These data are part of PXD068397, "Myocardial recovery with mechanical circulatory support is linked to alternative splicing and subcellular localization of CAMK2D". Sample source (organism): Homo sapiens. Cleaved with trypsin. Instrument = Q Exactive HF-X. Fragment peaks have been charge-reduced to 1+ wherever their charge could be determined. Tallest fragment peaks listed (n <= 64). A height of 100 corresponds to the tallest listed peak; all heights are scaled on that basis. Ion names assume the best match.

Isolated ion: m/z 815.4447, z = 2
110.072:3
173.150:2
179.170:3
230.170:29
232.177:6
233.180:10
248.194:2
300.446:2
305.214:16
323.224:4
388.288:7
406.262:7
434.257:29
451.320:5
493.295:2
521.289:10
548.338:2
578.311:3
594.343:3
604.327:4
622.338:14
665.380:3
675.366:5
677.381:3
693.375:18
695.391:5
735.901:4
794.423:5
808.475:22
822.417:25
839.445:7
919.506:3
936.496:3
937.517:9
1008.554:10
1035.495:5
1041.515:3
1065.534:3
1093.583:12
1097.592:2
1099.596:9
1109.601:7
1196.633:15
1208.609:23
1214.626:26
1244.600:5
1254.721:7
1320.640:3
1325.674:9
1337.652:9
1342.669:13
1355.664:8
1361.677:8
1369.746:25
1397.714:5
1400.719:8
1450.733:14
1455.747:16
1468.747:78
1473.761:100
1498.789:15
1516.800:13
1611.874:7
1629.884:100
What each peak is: 808.475 = y4, 937.517 = y5 +E, 1008.554 = y6 +A, 1109.601 = y7 +T, 1196.633 = y8 +S, 434.257 = b1 +[TMTpro]-E, 521.289 = b2 +S, 622.338 = b3 +T, 693.375 = b4 +A, 822.417 = b5 +E, 1254.721 = b6 +K[TMTpro], 1369.746 = b7 +D, 1498.789 = b8 +E, 919.506 = y5-H2O, 604.327 = b3-H2O, 675.366 = b4-H2O, 406.262 = a1, 493.295 = a2, 594.343 = a3, 665.380 = a4, 794.423 = a5, 1629.884 = p, 677.381 = internal EK[TMTpro]D, 305.214 = cleaved tag
Candidate: [TMTpro]-ESTAEK[TMTpro]DEL
Chance of being right: 0.99
Modified residues: a TMTpro tag on the N-terminus and a TMTpro tag on K6 | Calculated monoisotopic mass: 1628.8754 Da | Matched intensity: 43% | Observed mass: 1628.875 Da | Order not fixed by the main ion series: none